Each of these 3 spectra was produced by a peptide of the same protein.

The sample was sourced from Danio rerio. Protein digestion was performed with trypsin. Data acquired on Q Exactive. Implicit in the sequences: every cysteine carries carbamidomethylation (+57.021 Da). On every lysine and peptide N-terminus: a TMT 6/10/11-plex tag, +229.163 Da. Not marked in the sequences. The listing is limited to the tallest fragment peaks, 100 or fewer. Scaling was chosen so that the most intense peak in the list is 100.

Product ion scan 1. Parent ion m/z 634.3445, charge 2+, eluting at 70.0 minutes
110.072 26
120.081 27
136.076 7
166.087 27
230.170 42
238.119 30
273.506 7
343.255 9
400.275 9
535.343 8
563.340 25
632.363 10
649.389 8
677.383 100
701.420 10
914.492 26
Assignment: IGYNPASVAF
P(correct): 0.99
Next best: none
Ions assigned: 166.087 -> y1; 343.255 -> b1; 400.275 -> b2; 563.340 -> b3; 677.383 -> b4; 914.492 -> b7-H2O; 535.343 -> a3; 649.389 -> a4; 120.081 -> immonium F; 136.076 -> immonium Y; 230.170 -> whole tag

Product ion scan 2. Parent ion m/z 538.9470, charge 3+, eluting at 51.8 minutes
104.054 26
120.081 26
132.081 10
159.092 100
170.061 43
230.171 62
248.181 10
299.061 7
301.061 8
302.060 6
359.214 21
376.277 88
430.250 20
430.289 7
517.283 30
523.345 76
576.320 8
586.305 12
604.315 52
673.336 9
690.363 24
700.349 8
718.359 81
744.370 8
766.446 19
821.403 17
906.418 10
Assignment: EASSNMGWFK
P(correct): 0.99
Next best: none
Ions assigned: 376.277 -> y1; 523.345 -> y2; 766.446 -> y4; 359.214 -> b1; 430.250 -> b2; 517.283 -> b3; 604.315 -> b4; 718.359 -> b5; 906.418 -> b7; 586.305 -> b4-H2O; 700.349 -> b5-H2O; 576.320 -> a4; 690.363 -> a5; 104.054 -> immonium M; 120.081 -> immonium F; 159.092 -> immonium W; 230.171 -> whole tag

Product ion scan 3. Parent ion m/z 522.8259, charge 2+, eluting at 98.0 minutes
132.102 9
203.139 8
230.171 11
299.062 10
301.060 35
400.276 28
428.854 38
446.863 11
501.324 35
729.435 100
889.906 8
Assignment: GITIDIAL
P(correct): 0.99
Next best: none
Ions assigned: 132.102 -> y1; 203.139 -> y2; 400.276 -> b2; 501.324 -> b3; 729.435 -> b5; 230.171 -> whole tag

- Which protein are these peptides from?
  Elongation factor 1-alpha (eef1a, Q92005).

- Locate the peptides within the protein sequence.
  GITIDIAL (70-77), IGYNPASVAF (181-190), EASSNMGWFK (203-212).

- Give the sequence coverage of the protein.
  28 of its 462 residues (6%).